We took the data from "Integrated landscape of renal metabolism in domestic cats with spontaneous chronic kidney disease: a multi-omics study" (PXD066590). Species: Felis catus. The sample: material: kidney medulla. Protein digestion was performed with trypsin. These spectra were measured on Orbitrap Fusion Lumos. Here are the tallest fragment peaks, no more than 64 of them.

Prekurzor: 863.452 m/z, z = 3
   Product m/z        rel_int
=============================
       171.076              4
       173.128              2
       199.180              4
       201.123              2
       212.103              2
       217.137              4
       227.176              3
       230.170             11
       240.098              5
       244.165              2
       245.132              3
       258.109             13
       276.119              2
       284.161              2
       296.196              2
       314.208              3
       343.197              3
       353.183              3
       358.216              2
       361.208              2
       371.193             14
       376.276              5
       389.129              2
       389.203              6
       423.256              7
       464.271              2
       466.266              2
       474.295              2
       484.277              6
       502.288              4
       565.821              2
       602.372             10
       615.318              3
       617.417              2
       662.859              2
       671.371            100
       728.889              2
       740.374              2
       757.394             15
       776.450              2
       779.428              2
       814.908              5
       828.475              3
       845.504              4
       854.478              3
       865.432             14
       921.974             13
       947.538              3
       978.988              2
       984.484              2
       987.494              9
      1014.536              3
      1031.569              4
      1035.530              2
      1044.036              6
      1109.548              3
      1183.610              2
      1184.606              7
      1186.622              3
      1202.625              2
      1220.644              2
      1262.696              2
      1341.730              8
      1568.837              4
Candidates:
1. STSIIIMLTDGDPNVGESRPEK[TMT6plex]: confident
Elemental formula: C107[13C]4H187N28[15N]O39S
Theoretical neutral mass: 2587.3366 Da
Intensity explained: 83%
Bond coverage: 15 of 21
Precursor neutral mass: 2587.334 Da
Residues the ladder does not order: S1-S3, P13-N14, G16-E17, S18-R19, P20-E21
Peak annotations: 171.076 = b2-H2O, 173.128 = SI-CO internal, 199.180 = II-CO internal, 201.123 = SI internal, 212.103 = PN internal, 217.137 = IM-CO internal, 227.176 = II internal, 230.170 = intact tag, 245.132 = IM internal, 258.109 = b3-H2O, 276.119 = b3, 296.196 = SII-H2O internal, 314.208 = SII internal, 358.216 = IIM internal, 361.208 = a4, 371.193 = b4-H2O, 376.276 = y1, 389.129 = TDGD internal, 389.203 = b4, 423.256 = y5++, 474.295 = a5, 484.277 = b5-H2O, 502.288 = b5, 565.821 = y8++, 602.372 = y3, 662.859 = y10-NH3++, 671.371 = y10++, 728.889 = y11++, 757.394 = y12++, 814.908 = y13++, 828.475 = y5-NH3, 845.504 = y5, 865.432 = y14++, 921.974 = y15++, 978.988 = y16-NH3++, 987.494 = y16++, 1014.536 = y7-NH3, 1031.569 = y7, 1035.530 = y17-NH3++, 1044.036 = y17++, 1341.730 = y10